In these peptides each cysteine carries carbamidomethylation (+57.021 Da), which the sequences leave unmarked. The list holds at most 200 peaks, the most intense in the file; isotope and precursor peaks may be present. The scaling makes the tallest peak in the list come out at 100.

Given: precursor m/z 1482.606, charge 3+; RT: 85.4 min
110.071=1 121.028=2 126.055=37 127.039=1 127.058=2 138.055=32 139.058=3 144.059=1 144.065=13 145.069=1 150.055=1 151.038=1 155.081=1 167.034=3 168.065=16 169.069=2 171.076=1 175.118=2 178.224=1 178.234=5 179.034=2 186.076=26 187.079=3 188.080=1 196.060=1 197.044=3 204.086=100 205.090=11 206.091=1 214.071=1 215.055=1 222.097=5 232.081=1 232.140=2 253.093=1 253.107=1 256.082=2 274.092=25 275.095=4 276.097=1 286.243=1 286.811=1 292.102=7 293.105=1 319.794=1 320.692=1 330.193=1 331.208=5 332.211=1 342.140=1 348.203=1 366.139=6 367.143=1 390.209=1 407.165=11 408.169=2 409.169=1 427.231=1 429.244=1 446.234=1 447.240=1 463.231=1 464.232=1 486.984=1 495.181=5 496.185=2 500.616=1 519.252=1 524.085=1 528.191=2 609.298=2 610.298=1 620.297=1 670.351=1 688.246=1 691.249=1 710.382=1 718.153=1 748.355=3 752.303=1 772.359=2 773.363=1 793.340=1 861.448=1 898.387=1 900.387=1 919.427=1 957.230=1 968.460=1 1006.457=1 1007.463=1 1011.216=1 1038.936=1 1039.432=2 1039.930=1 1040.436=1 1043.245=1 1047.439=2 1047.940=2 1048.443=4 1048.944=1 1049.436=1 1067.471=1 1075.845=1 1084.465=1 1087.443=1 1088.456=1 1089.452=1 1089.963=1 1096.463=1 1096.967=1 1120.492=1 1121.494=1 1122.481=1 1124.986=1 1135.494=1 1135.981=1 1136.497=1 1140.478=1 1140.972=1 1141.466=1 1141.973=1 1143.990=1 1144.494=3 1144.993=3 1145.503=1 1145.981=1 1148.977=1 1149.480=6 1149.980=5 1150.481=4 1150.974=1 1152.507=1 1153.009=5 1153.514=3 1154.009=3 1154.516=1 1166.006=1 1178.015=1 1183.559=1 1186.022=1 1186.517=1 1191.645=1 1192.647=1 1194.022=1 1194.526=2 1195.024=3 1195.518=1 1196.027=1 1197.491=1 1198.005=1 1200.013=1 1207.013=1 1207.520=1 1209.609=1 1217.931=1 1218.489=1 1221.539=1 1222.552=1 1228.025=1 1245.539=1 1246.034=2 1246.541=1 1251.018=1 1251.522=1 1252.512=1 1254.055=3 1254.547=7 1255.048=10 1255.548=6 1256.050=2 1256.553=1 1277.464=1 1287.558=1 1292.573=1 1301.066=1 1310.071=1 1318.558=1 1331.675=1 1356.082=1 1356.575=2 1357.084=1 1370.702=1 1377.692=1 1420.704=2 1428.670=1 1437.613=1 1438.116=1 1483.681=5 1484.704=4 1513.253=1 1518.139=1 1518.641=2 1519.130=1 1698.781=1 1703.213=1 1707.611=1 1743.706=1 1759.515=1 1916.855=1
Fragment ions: 175.118 y1 +R | 232.140 y2 +G | 331.208 y3 +V | 446.234 y4 +D | 609.298 y5 +Y | 772.359 y6 +Y | 1221.539 y10 | 1047.439 y17 2+ | 138.055 ox HexNAc fragment | 144.065 ox HexNAc fragment | 168.065 ox HexNAc-2H2O | 186.076 ox HexNAc-H2O | 204.086 ox HexNAc | 274.092 ox NeuAc-H2O | 292.102 ox NeuAc | 366.139 ox HexHexNAc | 528.191 ox Hex2HexNAc | 1152.507 Y0 2+ | 1254.055 Y1 2+ | 253.093 int(HD) | 139.058 ox HexNAc fragment isotope | 145.069 ox HexNAc fragment isotope | 169.069 ox HexNAc-2H2O isotope | 187.079 ox HexNAc-H2O isotope | 205.090 ox HexNAc isotope | 206.091 ox HexNAc 2nd isotope | 275.095 ox NeuAc-H2O isotope | 276.097 ox NeuAc-H2O 2nd isotope | 293.105 ox NeuAc isotope | 332.211 y3 isotope | 367.143 ox HexHexNAc isotope | 447.240 y4 isotope | 610.298 y5 isotope | 773.363 y6 isotope | 1047.940 y17 2+ isotope | 1048.443 y17 2+ 2nd isotope | 1048.944 y17 2+ 3rd isotope | 1222.552 y10 isotope | 1254.547 Y1 2+ isotope | 1255.048 Y1 2+ 2nd isotope | 1255.548 Y1 2+ 3rd isotope
Proposed peptide: LPHDCFQNATNSFYYDVGR with an N-glycan of about 2142 Da, composition not settled
Probability correct: 0.90

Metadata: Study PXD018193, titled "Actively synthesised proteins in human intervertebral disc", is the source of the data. The sample was prepared from Homo sapiens. Conditions of this sample: material: annulus fibrosus; treatment: ex vivo explant culture with heavy arginine and lysine in hypoxia (1% oxygen); time: 7 days; medium: arginine- and lysine-free alpha-MEM with 10% dialysed FBS, Arg6 and Lys4. Proteins were cut into peptides with trypsin. Peptides were fragmented with HCD and the spectra were recorded on Orbitrap Fusion Lumos.